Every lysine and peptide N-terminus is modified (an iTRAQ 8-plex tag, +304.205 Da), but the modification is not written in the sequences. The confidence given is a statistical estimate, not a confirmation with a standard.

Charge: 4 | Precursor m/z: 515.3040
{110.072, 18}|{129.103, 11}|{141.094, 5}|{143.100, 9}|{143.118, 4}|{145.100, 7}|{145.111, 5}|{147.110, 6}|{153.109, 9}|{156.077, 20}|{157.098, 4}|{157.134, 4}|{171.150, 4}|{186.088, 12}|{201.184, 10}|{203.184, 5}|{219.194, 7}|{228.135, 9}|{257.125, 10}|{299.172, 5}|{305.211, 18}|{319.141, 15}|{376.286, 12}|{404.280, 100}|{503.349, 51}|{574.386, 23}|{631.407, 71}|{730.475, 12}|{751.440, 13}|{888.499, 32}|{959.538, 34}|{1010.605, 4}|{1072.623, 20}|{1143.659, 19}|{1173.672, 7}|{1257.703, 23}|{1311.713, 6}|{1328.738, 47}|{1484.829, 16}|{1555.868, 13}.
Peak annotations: 110.072 = H immonium, 129.103 = internal-GV-CO, 156.077 = y1, 157.098 = internal-GV, 186.088 = internal-AN, 228.135 = internal-VAG, 257.125 = internal-ANA, 299.172 = internal-NAL, 305.211 = intact tag, 319.141 = y2, 376.286 = a1, 404.280 = b1, 503.349 = b2, 574.386 = b3, 631.407 = b4, 730.475 = b5, 751.440 = y3, 888.499 = y4, 959.538 = y5, 1072.623 = y6, 1143.659 = y7, 1257.703 = y8, 1311.713 = y9-NH3, 1328.738 = y9, 1484.829 = y11, 1555.868 = y12
Interpretation: VVAGVANALAHKYH, confident
Molecular formula: C80[13C]14H152N26[15N]2O23 | Theoretical neutral mass: 2057.1996 Da | Mass error: -6.1 ppm | Matched intensity: 88% | Neutral mass: 2057.187 Da

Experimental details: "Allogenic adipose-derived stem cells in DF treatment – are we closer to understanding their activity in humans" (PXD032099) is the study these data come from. Organism of origin: Homo sapiens. Recorded for this sample: material: wound scraping; clinical group: neuropathic diabetic foot ulcer. Proteins were cut into peptides with trypsin. Instrument of acquisition: Q Exactive. Peaks come from MaxQuant's processed lists, in which most multiply charged fragments are given as 1+.